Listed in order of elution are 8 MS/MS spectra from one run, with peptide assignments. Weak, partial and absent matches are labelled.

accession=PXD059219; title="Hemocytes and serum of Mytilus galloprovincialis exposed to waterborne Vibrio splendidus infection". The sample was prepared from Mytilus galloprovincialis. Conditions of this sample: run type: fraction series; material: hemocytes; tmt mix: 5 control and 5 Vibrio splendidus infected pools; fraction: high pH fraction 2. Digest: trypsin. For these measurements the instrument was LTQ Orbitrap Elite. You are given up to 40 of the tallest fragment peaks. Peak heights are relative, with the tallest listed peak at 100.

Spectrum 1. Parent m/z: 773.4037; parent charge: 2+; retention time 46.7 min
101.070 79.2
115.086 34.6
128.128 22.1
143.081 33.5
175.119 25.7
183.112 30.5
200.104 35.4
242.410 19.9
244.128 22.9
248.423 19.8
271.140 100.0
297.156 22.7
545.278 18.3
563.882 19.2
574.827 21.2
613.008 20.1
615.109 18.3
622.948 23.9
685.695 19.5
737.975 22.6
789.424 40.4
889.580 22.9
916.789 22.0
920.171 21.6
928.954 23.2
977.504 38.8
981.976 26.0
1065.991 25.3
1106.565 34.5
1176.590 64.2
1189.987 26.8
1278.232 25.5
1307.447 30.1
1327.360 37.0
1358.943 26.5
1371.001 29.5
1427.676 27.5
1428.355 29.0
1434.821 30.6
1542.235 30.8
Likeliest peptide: AAQVAQSTATAAATAGR
ID confidence: more likely than not, 75%
Other candidates: none in contention
Labelled peaks:
immonium Q 101.070
a_2 115.086
b_2 143.081
y_1 175.119
int ATA 244.128
b_3 271.140
y_9 789.424
y_11 977.504
y_13 1176.590

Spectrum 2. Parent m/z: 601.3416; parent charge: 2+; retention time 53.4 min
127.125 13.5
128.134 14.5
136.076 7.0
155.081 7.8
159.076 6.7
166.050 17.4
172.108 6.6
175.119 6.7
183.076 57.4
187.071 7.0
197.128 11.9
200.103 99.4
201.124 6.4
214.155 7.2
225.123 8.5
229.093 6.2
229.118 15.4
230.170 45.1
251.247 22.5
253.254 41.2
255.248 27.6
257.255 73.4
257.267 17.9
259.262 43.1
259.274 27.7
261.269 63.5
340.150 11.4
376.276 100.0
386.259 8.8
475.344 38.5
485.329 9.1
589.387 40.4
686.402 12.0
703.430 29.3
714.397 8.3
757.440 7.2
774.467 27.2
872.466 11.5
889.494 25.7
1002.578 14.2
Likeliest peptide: AQLDLLMGGKR
ID confidence: more likely than not, 80%
Other candidates: none in contention
Labelled peaks:
a_2 172.108
y_1 175.119
b_2-NH3 183.076
b_2 200.103
y_7-NH3 757.440
y_7 774.467
y_8-NH3 872.466
y_8 889.494
y_9 1002.578

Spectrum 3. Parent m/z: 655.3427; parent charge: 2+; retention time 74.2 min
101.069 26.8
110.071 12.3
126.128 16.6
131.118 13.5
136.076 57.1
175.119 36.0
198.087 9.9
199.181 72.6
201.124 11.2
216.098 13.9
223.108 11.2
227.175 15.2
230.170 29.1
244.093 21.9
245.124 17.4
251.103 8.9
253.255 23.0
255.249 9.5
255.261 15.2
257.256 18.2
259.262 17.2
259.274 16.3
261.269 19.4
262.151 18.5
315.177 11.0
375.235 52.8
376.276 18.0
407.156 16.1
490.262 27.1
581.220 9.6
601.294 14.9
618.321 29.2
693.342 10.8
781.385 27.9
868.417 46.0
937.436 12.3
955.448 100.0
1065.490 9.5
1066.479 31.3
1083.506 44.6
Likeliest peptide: LLQSSYQDLSR
ID confidence: almost certain, 99%
Other candidates: none in contention
Bond coverage: 9 of 10
Labelled peaks:
immonium Q 101.069
immonium Y 136.076
y_1 175.119
int QS-H2O 198.087
a_2 199.181
int LS 201.124
int QS 216.098
int SY-CO 223.108
b_2 227.175
int QD 244.093
y_2-NH3 245.124
int SY 251.103
y_2 262.151
y_3 375.235
int YQD 407.156
y_4 490.262
y_5-NH3 601.294
y_5 618.321
y_6 781.385
y_7 868.417
y_8-H2O 937.436
y_8 955.448
y_9-H2O 1065.490
y_9-NH3 1066.479
y_9 1083.506

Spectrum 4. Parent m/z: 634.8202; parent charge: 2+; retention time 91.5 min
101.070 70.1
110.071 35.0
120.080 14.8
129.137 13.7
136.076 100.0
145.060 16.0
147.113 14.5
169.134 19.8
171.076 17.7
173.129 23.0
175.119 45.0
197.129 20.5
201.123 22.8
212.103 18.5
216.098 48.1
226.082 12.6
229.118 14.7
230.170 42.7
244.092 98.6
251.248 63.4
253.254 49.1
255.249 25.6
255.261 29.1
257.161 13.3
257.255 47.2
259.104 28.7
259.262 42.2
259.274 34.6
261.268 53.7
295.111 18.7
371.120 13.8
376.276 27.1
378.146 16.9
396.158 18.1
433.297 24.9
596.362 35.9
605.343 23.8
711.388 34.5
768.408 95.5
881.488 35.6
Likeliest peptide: SGNEIYMTVVR
ID confidence: almost certain, 98%
Other candidates: none in contention
Bond coverage: 6 of 10; From protein: LIM domain-binding protein 3 (MGAL_10B019870, A0A8B6FH76)
Labelled peaks:
immonium Y 136.076
b_2 145.060
y_1 175.119
y_2-NH3 257.161
b_3 259.104
b_4-NH3 371.120
int YMT-H2O 378.146
int YMT 396.158
y_5 605.343
y_6 768.408
y_7 881.488

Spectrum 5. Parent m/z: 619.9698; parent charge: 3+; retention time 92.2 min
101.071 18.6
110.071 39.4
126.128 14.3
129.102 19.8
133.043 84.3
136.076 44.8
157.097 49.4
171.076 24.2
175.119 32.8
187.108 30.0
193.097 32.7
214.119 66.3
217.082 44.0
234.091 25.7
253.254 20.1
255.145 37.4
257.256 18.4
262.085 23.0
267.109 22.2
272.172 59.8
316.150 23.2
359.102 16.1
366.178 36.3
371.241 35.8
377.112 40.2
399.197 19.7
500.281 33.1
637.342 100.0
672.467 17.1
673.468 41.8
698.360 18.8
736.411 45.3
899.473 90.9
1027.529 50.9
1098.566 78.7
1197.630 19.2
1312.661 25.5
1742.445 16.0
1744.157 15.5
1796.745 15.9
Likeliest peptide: VGGAC[Carbamidomethyl]TDVAQYVHEVPR
ID confidence: almost certain, 99%
Other candidates: none in contention
Bond coverage: 13 of 16
Labelled peaks:
immonium Q 101.071
immonium H 110.071
a_2 129.102
immonium C(cam) 133.043
immonium Y 136.076
b_2 157.097
y_1 175.119
b_3 214.119
int TD 217.082
int C[Carbamidomethyl]T-CO 234.091
y_2-NH3 255.145
int C[Carbamidomethyl]T 262.085
int HE 267.109
y_2 272.172
int TDV 316.150
int C[Carbamidomethyl]TD-H2O 359.102
int VHE 366.178
y_3 371.241
int C[Carbamidomethyl]TD 377.112
y_4 500.281
y_5 637.342
y_12-H2O²⁺ 698.360
y_6 736.411
y_7 899.473
y_8 1027.529
y_9 1098.566
y_10 1197.630
y_11 1312.661

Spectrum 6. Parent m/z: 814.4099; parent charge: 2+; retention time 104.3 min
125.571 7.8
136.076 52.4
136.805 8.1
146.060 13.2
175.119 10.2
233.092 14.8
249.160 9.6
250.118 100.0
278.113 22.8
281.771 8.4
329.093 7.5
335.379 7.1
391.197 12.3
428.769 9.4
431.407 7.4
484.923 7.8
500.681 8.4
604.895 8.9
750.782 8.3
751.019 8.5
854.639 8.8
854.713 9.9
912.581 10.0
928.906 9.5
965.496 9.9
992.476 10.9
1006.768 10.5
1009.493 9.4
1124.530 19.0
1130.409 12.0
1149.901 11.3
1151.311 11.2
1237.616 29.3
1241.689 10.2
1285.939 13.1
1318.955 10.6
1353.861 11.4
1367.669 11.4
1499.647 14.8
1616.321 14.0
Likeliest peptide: NYILDQTNVYASAR
ID confidence: highly likely, 90%
Other candidates: none in contention
Bond coverage: 4 of 13; From protein: Heterogeneous nuclear ribonucleoprotein U-like protein 1 (MGAL_10B089237, A0A8B6GMB0)
Labelled peaks:
immonium Y 136.076
y_1 175.119
a_2 250.118
b_2 278.113
b_3 391.197
y_9-NH3 992.476
y_10 1124.530
y_11 1237.616

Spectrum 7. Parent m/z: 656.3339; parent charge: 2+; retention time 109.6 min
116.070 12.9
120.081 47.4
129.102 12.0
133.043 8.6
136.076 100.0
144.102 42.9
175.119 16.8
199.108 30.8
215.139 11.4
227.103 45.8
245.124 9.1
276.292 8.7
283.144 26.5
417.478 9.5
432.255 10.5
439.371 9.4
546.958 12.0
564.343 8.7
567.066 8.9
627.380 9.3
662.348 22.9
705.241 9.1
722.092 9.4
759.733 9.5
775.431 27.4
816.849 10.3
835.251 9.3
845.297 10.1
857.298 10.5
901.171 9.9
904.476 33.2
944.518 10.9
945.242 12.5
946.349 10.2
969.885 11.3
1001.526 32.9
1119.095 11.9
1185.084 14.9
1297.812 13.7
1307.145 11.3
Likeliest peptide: YFPEITEVASR
ID confidence: highly likely, 95%
Other candidates: none in contention
Bond coverage: 6 of 10; From protein: DNA helicase MCM9 (MGAL_10B007533, A0A8B6C0A4)
Labelled peaks:
immonium F 120.081
immonium Y 136.076
y_1 175.119
int PE-CO 199.108
int IT 215.139
int PE 227.103
y_2-NH3 245.124
a_2 283.144
y_4 432.255
y_6 662.348
y_7 775.431
y_8 904.476
y_9 1001.526

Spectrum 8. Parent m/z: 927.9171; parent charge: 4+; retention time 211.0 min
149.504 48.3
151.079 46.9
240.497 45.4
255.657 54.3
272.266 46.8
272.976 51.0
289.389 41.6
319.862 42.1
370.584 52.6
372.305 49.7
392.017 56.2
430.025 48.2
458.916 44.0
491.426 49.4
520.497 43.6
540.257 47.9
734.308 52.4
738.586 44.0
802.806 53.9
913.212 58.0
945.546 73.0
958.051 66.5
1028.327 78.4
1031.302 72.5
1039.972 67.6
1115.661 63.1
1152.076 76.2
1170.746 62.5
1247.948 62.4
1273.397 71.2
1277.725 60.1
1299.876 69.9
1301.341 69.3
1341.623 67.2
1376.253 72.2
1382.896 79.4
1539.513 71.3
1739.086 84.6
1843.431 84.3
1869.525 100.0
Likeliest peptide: none found